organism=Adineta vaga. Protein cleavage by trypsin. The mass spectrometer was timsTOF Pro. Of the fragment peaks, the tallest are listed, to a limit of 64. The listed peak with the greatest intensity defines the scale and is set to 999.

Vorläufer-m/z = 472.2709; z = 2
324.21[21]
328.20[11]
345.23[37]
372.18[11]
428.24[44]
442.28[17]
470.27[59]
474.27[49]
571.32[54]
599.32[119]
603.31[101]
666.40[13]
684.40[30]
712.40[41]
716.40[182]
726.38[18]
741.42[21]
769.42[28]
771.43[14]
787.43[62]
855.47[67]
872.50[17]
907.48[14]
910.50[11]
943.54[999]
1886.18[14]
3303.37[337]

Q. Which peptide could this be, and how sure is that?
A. ARLEELGR
Estimated probability: 99%

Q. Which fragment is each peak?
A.
mz,ion
324.21,b3-NH3
328.20,y3-NH3
345.23,y3
372.18,int. LEE
428.24,y7-NH3(2+)
442.28,a4
470.27,b4
474.27,y4
571.32,a5
599.32,b5
603.31,y5
684.40,a6
712.40,b6
716.40,y6
769.42,b7
855.47,y7-NH3
872.50,y7
943.54,precursor

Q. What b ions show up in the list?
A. b4, b5, b6 and b7.

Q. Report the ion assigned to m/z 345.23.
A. What appears at m/z 345.23 is y3, namely the last 3 residues (LGR), charge 1+.